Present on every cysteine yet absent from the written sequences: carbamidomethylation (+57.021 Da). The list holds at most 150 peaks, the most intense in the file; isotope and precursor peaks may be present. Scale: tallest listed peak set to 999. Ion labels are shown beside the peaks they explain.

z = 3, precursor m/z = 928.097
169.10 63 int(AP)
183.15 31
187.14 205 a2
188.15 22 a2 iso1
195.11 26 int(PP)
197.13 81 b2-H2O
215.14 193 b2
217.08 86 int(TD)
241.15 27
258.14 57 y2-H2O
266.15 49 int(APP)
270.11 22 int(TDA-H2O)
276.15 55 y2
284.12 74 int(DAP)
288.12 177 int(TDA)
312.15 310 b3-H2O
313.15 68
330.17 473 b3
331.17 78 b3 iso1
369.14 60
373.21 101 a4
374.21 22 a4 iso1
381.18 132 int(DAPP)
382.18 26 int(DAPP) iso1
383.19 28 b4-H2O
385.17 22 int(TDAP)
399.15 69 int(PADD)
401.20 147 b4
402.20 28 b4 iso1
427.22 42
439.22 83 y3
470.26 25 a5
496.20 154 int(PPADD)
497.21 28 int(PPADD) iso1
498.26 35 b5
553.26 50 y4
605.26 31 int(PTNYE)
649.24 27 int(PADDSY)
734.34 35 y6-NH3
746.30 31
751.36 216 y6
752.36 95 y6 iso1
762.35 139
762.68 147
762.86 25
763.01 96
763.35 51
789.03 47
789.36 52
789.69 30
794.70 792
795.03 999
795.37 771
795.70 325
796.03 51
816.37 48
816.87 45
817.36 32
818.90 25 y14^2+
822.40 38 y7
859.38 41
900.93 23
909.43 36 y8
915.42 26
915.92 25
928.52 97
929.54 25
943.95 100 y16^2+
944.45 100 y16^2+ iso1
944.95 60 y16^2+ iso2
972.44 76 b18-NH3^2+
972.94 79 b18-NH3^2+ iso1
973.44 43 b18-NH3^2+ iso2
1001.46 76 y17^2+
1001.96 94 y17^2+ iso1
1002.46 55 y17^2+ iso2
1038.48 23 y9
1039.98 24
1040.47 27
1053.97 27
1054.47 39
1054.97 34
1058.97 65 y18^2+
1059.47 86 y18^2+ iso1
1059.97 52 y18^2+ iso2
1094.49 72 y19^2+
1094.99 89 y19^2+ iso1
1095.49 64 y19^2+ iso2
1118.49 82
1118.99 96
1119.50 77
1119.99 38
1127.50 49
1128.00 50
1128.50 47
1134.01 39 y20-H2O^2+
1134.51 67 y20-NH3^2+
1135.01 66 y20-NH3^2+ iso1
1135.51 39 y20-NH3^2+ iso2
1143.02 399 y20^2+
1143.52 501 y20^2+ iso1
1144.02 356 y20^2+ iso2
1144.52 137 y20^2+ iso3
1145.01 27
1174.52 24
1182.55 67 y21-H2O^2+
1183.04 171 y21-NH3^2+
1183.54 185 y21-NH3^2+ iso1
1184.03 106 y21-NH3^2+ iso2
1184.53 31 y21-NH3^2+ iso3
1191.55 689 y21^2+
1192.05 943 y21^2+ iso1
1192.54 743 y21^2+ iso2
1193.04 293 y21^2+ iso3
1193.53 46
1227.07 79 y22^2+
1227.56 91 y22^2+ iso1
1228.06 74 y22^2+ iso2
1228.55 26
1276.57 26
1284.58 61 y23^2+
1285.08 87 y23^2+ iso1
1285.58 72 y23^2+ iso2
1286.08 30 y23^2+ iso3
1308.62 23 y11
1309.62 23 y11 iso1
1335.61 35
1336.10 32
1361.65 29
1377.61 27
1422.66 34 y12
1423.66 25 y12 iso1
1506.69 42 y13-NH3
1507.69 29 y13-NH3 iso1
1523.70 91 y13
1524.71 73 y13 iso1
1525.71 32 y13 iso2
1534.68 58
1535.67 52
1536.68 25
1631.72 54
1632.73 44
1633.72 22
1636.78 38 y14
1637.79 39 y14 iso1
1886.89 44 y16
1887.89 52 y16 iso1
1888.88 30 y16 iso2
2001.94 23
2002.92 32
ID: ITDAPPADDSYITNNRESAPTNYEK [near certain]
Modified residues: none; Formula: C118H180N32O46; Explained intensity: 66%; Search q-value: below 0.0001; Protein: Uncharacterized protein (SPO3431, Q5LMY1)

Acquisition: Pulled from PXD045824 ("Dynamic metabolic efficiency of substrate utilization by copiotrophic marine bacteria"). Species in the dataset: Alteromonas macleodii and Ruegeria pomeroyi DSS-3. Sample conditions: strain: DSS-3; material: cells; medium: acetate. Digestion was done with trypsin. Instrument of acquisition: Orbitrap Fusion.